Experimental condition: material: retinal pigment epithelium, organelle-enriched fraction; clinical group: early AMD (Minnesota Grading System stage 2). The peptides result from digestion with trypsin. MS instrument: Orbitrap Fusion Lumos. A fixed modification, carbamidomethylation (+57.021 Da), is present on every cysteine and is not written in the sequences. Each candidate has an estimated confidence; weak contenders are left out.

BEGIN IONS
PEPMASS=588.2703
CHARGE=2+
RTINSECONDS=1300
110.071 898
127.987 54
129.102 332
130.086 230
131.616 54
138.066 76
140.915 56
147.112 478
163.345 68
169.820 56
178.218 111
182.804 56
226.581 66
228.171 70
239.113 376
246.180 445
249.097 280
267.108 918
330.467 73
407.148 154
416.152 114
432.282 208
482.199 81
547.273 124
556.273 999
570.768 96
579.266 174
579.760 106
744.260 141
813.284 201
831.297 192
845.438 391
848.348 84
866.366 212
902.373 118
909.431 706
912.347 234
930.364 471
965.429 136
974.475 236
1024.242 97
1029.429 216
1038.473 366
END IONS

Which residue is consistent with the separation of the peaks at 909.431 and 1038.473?
The gap equals 129.042 and corresponds to glutamate (E), which has a residue mass of 129.043.

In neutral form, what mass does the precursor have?
1174.526 Da, from (m/z − 1.00728) × 2.

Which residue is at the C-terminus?
Lysine, K.

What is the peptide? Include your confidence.
HESQM(+15.99)DSVVK
ID confidence: near certain

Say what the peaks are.
m/z 147.112: y1
m/z 246.180: y2
m/z 432.282: y4
m/z 909.431: y8
m/z 1038.473: y9
m/z 267.108: b2
m/z 482.199: b4
m/z 744.260: b6
m/z 831.297: b7
m/z 416.152: b7++
m/z 930.364: b8
m/z 1029.429: b9
m/z 129.102: y1-H2O
m/z 130.086: y1-NH3
m/z 228.171: y2-H2O
m/z 845.438: y8-CH4SO
m/z 974.475: y9-CH4SO
m/z 249.097: b2-H2O
m/z 813.284: b7-H2O
m/z 407.148: b7-H2O++
m/z 866.366: b8-CH4SO
m/z 912.347: b8-H2O
m/z 965.429: b9-CH4SO
m/z 239.113: a2
m/z 556.273: parent-CH4SO++
m/z 579.266: parent-H2O++
m/z 579.760: parent-NH3++
m/z 110.071: imm(H)

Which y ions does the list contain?
y1, y2, y4, y8 and y9.

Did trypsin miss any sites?
No missed cleavages.

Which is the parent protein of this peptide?
Receptor expression-enhancing protein 5 (REEP5, Q00765), residues 148 to 157.